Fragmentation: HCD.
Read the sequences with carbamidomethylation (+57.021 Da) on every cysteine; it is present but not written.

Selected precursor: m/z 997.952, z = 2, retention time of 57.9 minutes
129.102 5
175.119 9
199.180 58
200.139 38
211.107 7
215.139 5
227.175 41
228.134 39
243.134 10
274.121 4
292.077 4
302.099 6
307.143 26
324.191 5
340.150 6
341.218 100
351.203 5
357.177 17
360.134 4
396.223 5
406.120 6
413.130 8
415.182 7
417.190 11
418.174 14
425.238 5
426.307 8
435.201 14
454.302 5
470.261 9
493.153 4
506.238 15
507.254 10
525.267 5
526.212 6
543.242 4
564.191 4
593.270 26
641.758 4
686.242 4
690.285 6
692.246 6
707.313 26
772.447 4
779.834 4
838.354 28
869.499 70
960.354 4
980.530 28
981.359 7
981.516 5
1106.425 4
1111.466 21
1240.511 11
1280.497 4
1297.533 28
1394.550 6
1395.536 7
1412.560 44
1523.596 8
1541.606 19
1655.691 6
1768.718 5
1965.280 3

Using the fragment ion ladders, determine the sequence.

Precursor neutral mass is 1993.889 Da (m/z 997.952, charge state 2+).

Take water plus a proton (19.018) as the start and read the y series from the C-terminus:
y2 307.143: +288.125 = tentatively C(+57.02) + K, order unknown
y3 435.201: +128.058 = Q
y4 506.238: +71.037 = A
y5 593.270: +87.032 = S
y6 707.313: +114.043 = N
y7 838.354: +131.041 = M
y9 1111.466: +273.112 = tentatively C(+57.02) + L/I, or S + W, order unknown
y10 1240.511: +129.045 = E
y11 1297.533: +57.022 = G
y12 1412.560: +115.027 = a mass that would fit D
y13 1541.606: +129.046 = E
y15 1768.718: +227.112 = tentatively L/I + N, or Q + V, order unknown
Subtract the last y ion from the whole peptide (MH+): 226.18 = a mass that would fit L/I + L/I

b fragments, read from the N-terminus, starting with one proton (1.007):
b2 227.175: +226.168 = a mass that would fit L/I + L/I
b3 341.218: +114.043 = N
b4 454.302: +113.084 = L/I

These singly charged ions give only part of the sequence: <226.168>NLE<115.027>GE<273.112>MNSAQ<288.125>. I and L are not distinguished.

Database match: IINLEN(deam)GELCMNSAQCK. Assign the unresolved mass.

II accounts for the 226.168 gap (calc. 226.168).
N(deam) accounts for the 115.027 gap (calc. 115.027).
LC(cam) accounts for the 273.112 gap (calc. 273.115).
C(cam)K accounts for the 288.125 gap (calc. 288.126).
The whole peptide comes to 1993.891 Da, against 1993.889 measured.

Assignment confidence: very high, 99%
Fragment annotation: 129.102 (y1-H2O); 199.180 (a2); 200.139 (internal IN-CO); 215.139 (internal LE-CO); 227.175 (b2); 228.134 (internal IN); 243.134 (internal LE); 274.121 (internal LC); 292.077 (internal CM); 302.099 (internal EN(deam)G); 307.143 (y2); 324.191 (b3-NH3); 341.218 (b3); 357.177 (internal NLE); 360.134 (internal AQC); 406.120 (internal CMN); 415.182 (internal LEN(deam)G); 417.190 (y3-H2O); 418.174 (y3-NH3); 426.307 (a4); 435.201 (y3); 454.302 (b4); 470.261 (internal INLE); 493.153 (internal CMNS); 506.238 (y4); 593.270 (y5); 690.285 (y6-NH3); 707.313 (y6); 838.354 (y7); 981.359 (y8-NH3); 1111.466 (y9); 1240.511 (y10); 1280.497 (y11-NH3); 1297.533 (y11); 1394.550 (y12-H2O); 1395.536 (y12-NH3); 1412.560 (y12); 1523.596 (y13-H2O); 1541.606 (y13); 1768.718 (y15)